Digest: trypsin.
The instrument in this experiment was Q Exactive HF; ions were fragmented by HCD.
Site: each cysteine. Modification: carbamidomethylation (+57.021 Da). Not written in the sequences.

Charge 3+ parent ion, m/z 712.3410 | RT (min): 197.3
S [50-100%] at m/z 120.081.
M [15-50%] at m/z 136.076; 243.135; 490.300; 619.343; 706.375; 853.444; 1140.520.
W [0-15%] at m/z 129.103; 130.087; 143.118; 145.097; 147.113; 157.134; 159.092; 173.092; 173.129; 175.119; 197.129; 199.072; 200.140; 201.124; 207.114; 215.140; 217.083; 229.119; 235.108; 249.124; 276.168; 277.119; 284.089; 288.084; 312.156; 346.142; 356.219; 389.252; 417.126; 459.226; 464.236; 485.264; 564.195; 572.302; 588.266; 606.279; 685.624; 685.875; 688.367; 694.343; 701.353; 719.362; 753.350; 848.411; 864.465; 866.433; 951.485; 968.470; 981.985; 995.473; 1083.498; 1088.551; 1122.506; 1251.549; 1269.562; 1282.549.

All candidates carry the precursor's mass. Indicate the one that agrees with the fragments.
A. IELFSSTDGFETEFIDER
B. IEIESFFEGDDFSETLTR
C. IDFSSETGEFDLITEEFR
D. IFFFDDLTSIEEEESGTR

B = IEIESFFEGDDFSETLTR.

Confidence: firm
Peak labels:
| m/z | ion |
|---|---|
| 120.081 | immonium F |
| 706.375 | y6+ |
| 243.135 | b2+ |
| 490.300 | y4+ |
| 619.343 | y5+ |
| 1140.520 | y10+ |
| 853.444 | y7+ |
| 215.140 | a2+ |
| 175.119 | y1+ |
| 968.470 | y8+ |
| 276.168 | y2+ |
| 719.362 | b6+ |
| 277.119 | internal FE |
| 235.108 | internal SF |
| 1282.549 | b11+ |
| 389.252 | y3+ |
| 866.433 | b7+ |
| 1083.498 | y9+ |
| 249.124 | internal FE-CO |
| 1269.562 | y11+ |
| 701.353 | b6-H2O+ |
| 288.084 | internal GDD |
| 688.367 | y6-H2O+ |
| 217.083 | internal ES |
| 485.264 | b4+ |
| 1122.506 | y10-H2O+ |
| 356.219 | b3+ |
| 207.114 | internal SF-CO |
| 995.473 | b8+ |
| 417.126 | internal EGDD |
| 1251.549 | y11-H2O+ |
| 199.072 | internal ES-H2O |